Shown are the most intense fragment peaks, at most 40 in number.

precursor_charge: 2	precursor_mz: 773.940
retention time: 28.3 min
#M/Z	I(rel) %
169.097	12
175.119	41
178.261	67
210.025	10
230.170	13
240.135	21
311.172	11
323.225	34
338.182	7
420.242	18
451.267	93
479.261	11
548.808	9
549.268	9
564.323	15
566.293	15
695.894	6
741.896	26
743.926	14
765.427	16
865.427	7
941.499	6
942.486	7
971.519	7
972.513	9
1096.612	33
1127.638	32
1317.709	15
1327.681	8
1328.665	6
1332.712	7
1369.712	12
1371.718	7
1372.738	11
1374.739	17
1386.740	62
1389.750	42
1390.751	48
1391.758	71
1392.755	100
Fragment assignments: 451.267 = y3 | 175.119 = y1 | 1096.612 = b4 | 1127.638 = y6 | 420.242 = b1 | 765.427 = p-17^2 | 566.293 = y4 | 564.323 = y6^2 | 548.808 = b4^2 | 549.268 = y4-17 | 338.182 = y2
Top hit: [+304.2071]-DK[+304.2071]EDLYR (prob. 99%)
Mods: a TMTpro tag on the N-terminus and a TMTpro tag on K2; Theoretical neutral mass: 1545.8648 Da; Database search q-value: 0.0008; Organism: Mus musculus; Observed mass: 1545.865 Da

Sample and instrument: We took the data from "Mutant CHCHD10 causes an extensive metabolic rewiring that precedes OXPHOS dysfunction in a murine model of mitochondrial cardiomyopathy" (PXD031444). The sample was obtained from Mus musculus. Digestion protease: trypsin. Fragmentation by HCD; spectra measured on Orbitrap Fusion Lumos.